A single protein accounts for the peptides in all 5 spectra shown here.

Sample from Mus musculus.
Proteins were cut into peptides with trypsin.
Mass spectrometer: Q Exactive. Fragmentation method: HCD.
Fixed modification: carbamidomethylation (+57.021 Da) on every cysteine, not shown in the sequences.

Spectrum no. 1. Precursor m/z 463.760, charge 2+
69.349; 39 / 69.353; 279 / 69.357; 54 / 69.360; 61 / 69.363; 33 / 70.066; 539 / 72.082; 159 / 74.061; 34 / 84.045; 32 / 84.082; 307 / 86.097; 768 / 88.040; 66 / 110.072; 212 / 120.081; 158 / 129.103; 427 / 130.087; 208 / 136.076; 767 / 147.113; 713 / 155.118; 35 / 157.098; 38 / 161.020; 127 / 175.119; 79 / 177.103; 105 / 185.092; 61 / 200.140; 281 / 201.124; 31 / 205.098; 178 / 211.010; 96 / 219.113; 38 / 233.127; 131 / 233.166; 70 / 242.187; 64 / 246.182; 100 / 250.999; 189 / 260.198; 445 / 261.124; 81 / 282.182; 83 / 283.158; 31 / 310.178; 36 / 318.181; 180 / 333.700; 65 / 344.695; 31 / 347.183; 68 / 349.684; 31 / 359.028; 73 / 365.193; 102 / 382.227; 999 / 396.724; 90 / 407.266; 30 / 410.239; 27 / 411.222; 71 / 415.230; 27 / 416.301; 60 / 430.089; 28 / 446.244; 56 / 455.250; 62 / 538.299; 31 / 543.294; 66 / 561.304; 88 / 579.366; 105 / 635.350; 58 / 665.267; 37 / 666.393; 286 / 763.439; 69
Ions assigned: y1+ +K at 147.113, y3+ +IR at 416.301, y4+ +Y at 579.366, y5+ +S at 666.393, y5++ at 333.700, y6+ +P at 763.439, y6++ at 382.227, b2+ +YP at 261.124, y1-H2O+ at 129.103, y1-NH3+ at 130.087, a2+ at 233.127, prec-NH3++ at 455.250, internal PS-CO at 157.098, internal PS at 185.092, immonium P at 70.066, immonium K-NH3 at 84.082, immonium L/I at 86.097, immonium Y at 136.076
Shortlist: {"YPSYIRK": "98%"}

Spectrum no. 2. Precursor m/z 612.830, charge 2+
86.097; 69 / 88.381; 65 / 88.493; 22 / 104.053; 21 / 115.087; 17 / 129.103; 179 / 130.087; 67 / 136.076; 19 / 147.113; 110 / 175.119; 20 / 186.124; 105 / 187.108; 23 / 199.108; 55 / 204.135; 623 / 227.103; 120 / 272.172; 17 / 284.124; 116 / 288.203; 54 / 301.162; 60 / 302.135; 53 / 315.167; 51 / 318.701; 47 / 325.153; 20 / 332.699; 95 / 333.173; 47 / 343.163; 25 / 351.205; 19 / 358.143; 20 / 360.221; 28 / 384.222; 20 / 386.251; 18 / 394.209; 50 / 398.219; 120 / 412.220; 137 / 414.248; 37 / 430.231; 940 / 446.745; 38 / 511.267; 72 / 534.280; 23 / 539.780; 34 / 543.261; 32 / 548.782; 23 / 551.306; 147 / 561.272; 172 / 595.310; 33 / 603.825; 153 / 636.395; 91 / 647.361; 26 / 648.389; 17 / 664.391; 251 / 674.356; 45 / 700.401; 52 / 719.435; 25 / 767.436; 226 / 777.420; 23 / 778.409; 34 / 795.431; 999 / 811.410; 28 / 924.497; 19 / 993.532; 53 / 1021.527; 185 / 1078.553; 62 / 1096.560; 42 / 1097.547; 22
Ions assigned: y1+ +K at 147.113, y2+ +G at 204.135, y4+ +PE at 430.231, y5+ +M at 561.272, y6+ +L at 674.356, y7+ +H at 811.410, y8+ +L at 924.497, b3+ +GSR at 301.162, b4+ +L at 414.248, b5+ +H at 551.306, b6+ +L at 664.391, b6++ at 332.699, b7+ +M at 795.431, b7++ at 398.219, b8++ +P at 446.745, b9+ +E at 1021.527, b9++ at 511.267, b10+ +G at 1078.553, b10++ at 539.780, y1-H2O+ at 129.103, y1-NH3+ at 130.087, y2-H2O+ at 186.124, y2-NH3+ at 187.108, y3-H2O+ at 315.167, y4-H2O+ at 412.220, y5-H2O+ at 543.261, b5-NH3+ at 534.280, b6-NH3+ at 647.361, b7-H2O+ at 777.420, b7-NH3+ at 778.409, a4+ at 386.251, a6+ at 636.395, a7+ at 767.436, a9+ at 993.532, prec-H2O++ at 603.825, internal PE-CO at 199.108, internal PE at 227.103, internal PEG at 284.124, internal MPE at 358.143, immonium L/I at 86.097, immonium M at 104.053
Shortlist: {"GSRLHLMPEGK": "99%"}

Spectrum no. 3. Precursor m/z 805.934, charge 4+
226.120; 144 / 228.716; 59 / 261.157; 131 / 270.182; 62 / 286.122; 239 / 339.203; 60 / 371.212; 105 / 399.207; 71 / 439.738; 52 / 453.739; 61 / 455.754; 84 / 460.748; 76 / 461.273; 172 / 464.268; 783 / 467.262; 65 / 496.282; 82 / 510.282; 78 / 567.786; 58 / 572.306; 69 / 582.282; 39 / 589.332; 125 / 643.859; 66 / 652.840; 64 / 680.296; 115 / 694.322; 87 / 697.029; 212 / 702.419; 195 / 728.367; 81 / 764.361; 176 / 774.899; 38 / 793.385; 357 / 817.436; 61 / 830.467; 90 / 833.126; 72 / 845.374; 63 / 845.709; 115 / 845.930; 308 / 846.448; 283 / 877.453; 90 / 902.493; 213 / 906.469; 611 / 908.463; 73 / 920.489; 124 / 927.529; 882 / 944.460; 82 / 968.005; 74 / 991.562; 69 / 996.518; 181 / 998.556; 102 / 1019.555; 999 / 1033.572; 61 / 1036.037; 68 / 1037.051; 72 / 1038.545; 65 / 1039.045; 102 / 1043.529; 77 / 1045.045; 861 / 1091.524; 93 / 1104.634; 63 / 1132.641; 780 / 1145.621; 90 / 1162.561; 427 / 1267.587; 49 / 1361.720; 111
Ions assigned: y2+ +NK at 261.157, y4+ +SL at 461.273, y5+ +Q at 589.332, y6+ +L at 702.419, y7+ +Q at 830.467, y8+ +P at 927.529, y8++ at 464.268, y9+ +A at 998.556, y10+ +F at 1145.621, y12+ +TD at 1361.720, y15++ +SGK at 817.436, y17++ +LG at 902.493, y18++ +M at 968.005, y19++ +G at 996.518, y20++ +P at 1045.045, y20+++ at 697.029, b7+ at 680.296, b8+ +I at 793.385, b9+ +L at 906.469, b9++ at 453.739, b10+ +L at 1019.555, b10++ at 510.282, b11+ +L at 1132.641, b13++ +PG at 643.859, b21++ at 1038.545, y5-NH3+ at 572.306, y8-NH3++ at 455.754, y20-H2O++ at 1036.037, a10+ at 991.562, internal PQ at 226.120, internal PGM at 286.122, internal PQL at 339.203, internal LPGM at 399.207, internal PQLQ at 467.262, b21++ iso1 at 1039.045
Shortlist: {"VGEGEHAILLLPGMLGSGKTDFAPQLQSLNK": "99%"}

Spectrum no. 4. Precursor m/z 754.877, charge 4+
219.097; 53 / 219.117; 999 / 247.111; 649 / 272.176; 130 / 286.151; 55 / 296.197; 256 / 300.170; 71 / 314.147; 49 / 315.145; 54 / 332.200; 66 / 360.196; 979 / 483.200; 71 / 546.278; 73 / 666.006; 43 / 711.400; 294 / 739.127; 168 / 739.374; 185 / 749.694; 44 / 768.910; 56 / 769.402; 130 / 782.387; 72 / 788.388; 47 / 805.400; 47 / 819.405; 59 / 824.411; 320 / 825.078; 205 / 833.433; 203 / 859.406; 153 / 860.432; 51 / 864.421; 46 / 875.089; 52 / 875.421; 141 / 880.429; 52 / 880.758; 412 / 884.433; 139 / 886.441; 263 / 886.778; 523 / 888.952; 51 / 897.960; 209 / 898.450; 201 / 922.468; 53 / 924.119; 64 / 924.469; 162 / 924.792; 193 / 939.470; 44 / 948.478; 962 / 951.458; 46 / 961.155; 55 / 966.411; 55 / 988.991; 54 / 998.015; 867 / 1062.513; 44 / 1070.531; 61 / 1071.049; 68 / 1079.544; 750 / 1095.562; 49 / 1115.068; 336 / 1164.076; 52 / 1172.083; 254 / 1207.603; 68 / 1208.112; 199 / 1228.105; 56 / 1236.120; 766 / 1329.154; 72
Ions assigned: y12++ at 711.400, y13++ +D at 768.910, y14++ +E at 833.433, y15++ +E at 897.960, y16++ +T at 948.478, y17++ +V at 998.015, y18++ +Y at 1079.544, y19++ +A at 1115.068, y20++ +N at 1172.083, y21++ +A at 1207.603, y21+++ at 805.400, y22++ +G at 1236.120, y22+++ at 824.411, y23++ +W at 1329.154, y23+++ at 886.441, b2+ +M(+15.99)V at 247.111, b3+ +I at 360.196, b4+ +W at 546.278, b7+ +GAN at 788.388, b8+ +A at 859.406, y15-H2O++ at 888.952, y16-H2O++ at 939.470, y18-H2O++ at 1070.531, b3-CH4SO+ at 296.197, a2+ at 219.117, a3+ at 332.200, internal IW-CO at 272.176, internal IW at 300.170, internal GANA at 314.147, internal WGA at 315.145, y23+++ iso1 at 886.778
Shortlist: {"M(+15.99)VIWGANAYVTEEDSRIYQGIRDVSK": "99%"}

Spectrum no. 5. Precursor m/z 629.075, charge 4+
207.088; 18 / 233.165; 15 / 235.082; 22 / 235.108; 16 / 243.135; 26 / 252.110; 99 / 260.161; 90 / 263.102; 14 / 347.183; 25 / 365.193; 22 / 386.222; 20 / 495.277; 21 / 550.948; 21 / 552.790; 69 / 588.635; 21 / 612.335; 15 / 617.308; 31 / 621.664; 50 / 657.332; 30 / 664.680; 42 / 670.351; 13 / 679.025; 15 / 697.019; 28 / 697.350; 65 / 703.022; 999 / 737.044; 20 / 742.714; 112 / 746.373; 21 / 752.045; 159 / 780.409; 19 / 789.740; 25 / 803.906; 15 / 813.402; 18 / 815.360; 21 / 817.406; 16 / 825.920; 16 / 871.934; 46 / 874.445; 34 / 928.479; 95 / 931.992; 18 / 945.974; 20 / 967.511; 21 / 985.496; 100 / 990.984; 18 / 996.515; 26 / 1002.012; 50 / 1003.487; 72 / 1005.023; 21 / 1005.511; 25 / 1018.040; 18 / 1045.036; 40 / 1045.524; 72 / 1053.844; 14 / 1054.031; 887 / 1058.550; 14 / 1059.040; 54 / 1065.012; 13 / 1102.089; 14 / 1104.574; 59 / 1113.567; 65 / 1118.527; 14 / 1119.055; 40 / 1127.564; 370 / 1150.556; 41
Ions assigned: y2+ +LQ at 260.161, b2+ +HN at 252.110, b3+ +L at 365.193, b6++ +HLR at 386.222, b8++ +FA at 495.277, b9+ +D at 1104.574, b9++ at 552.790, b10++ +E at 617.308, b13++ +FNR at 825.920, b13+++ at 550.948, b15++ +LV at 931.992, b15+++ at 621.664, b16++ +E at 996.515, b16+++ at 664.680, b17++ +D at 1054.031, b17+++ at 703.022, b18++ +F at 1127.564, b18+++ at 752.045, b19+++ +L at 789.740, y2-NH3+ at 243.135, b2-NH3+ at 235.082, b3-H2O+ at 347.183, b13-NH3++ at 817.406, b17-NH3++ at 1045.524, b18-NH3++ at 1119.055, internal DF-CO at 235.108, internal DF at 263.102
Shortlist: {"HNLHLRFADEFNRLVEDFLQ": "99%"}

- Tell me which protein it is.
  Serine hydrolase BPHL (Bphl, Q8R164).

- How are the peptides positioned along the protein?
  VGEGEHAILLLPGMLGSGKTDFAPQLQSLNK (56-86), YPSYIRK (152-158), MVIWGANAYVTEEDSRIYQGIRDVSK (159-184), GSRLHLMPEGK (261-271), HNLHLRFADEFNRLVEDFLQ (272-291).

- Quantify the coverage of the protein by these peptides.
  95 of 291 residues, which is 33%.